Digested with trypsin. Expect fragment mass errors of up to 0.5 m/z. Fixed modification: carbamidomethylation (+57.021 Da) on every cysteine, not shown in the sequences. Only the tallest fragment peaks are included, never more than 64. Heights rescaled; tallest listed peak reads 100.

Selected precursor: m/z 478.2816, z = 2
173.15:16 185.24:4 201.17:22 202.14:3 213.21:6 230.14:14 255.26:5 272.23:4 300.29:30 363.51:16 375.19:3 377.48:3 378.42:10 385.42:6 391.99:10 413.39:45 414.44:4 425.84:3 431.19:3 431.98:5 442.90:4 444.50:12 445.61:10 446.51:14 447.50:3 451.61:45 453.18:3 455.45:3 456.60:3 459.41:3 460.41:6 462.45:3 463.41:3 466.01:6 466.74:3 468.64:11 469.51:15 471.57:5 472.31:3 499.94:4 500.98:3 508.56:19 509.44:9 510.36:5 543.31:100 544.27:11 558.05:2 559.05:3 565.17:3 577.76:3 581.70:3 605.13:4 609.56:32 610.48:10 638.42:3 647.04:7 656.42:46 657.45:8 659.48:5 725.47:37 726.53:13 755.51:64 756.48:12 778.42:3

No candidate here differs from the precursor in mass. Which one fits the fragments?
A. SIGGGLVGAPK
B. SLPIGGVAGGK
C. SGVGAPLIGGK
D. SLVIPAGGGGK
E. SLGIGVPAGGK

D, that is, SLVIPAGGGGK. Count of matched b and y ions: 4 for A, 5 for B, 1 for C, 13 for D and 3 for E.

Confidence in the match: confident, 99%
Explained peaks: 173.15: a2, 201.17: b2, 300.29: b3, 375.19: y5, 378.42: y9²⁺, 385.42: a4, 413.39: b4, 414.44: b4+i, 469.51: precursor-H2O²⁺, 543.31: y7, 544.27: y7+i, 638.42: b7, 656.42: y8, 657.45: y8+i, 755.51: y9, 756.48: y9+i